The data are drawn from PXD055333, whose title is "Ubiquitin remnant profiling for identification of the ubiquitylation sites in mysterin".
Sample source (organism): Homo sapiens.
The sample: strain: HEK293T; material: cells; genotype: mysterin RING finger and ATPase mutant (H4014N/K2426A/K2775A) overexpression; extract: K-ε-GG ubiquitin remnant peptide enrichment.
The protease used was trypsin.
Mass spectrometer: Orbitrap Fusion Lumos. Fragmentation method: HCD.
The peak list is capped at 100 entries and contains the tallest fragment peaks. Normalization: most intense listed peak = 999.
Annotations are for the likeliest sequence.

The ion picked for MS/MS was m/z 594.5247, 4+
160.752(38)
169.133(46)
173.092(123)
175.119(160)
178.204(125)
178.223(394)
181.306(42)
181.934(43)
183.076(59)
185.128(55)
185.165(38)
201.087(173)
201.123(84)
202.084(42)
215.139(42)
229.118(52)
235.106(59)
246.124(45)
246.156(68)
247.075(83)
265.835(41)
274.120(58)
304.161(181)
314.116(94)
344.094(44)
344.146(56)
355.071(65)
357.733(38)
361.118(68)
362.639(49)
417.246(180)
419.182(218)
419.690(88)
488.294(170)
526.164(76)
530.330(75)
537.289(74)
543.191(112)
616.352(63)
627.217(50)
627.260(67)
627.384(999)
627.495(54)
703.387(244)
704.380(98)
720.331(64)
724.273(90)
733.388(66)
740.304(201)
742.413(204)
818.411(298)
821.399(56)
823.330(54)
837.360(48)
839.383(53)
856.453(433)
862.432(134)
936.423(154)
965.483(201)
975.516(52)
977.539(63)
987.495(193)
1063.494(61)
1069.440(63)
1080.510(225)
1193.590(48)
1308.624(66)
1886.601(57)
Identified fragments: y1 at 175.119 | b2 at 185.128 | y2 at 246.156 | int(DLD) at 344.146 | b7++ at 419.182 | y3 at 488.294 | y4 at 616.352 | y5 at 703.387 | y11++ at 720.331 | b6 at 740.304 | y6 at 818.411 | b7 at 837.360 | b8 at 936.423 | y7 at 965.483 | y8 at 1080.510 | y9 at 1193.590 | y10 at 1308.624
Ranking:
  IAC(+57.02)HEEPVMDLDFDSQK(+114.04)AR - 0.99
Modified residues: carbamidomethylation on C3 and a diglycine remnant of ubiquitin on K17; Precursor error: +0.6 ppm; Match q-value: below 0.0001; Organism: Homo sapiens; Precursor neutral mass: 2374.070 Da; Order not fixed by the main ion series: I1-A2, C3-E6
Another precursor seems to contribute: EAMNDPLLER, charge 2, m/z 594.29; its peaks: b2 at 201.087 | y2 at 304.161 | y3 at 417.246 | y4 at 530.330 | y5 at 627.384 | y6 at 742.413 | y7 at 856.453 | y8 at 987.495